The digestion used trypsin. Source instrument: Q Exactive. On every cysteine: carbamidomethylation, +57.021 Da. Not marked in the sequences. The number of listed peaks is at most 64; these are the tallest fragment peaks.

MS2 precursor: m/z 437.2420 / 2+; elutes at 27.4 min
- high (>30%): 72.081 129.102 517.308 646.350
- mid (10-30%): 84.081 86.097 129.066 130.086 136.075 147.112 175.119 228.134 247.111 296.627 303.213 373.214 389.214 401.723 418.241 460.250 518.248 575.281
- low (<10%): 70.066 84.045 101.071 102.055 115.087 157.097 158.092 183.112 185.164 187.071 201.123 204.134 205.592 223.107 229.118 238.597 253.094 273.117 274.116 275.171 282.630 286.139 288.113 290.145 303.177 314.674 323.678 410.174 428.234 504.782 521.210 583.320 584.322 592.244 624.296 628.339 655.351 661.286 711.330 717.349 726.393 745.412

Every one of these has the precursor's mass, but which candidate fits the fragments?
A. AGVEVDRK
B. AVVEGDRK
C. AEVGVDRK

A
The number of matched b and y ions is 11 for A, 4 for B and 5 for C.

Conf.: 0.99
Explained peaks: 72.081 [V immonium], 84.045 [E-H2O immonium], 84.081 [K-NH3 immonium], 101.071 [a2+], 102.055 [E immonium], 129.066 [b2+], 129.102 [y1-H2O+], 130.086 [y1-NH3+], 147.112 [y1+], 157.097 [int(GV)], 201.123 [int(VE-CO)], 228.134 [b3+], 229.118 [int(VE)], 286.139 [int(GVE)], 303.213 [y2+], 314.674 [y5-H2O++], 323.678 [y5++], 373.214 [y6++], 401.723 [y7++], 418.241 [y3+], 428.234 [parent-H2O++], 517.308 [y4+], 628.339 [y5-H2O+], 646.350 [y5+], 745.412 [y6+]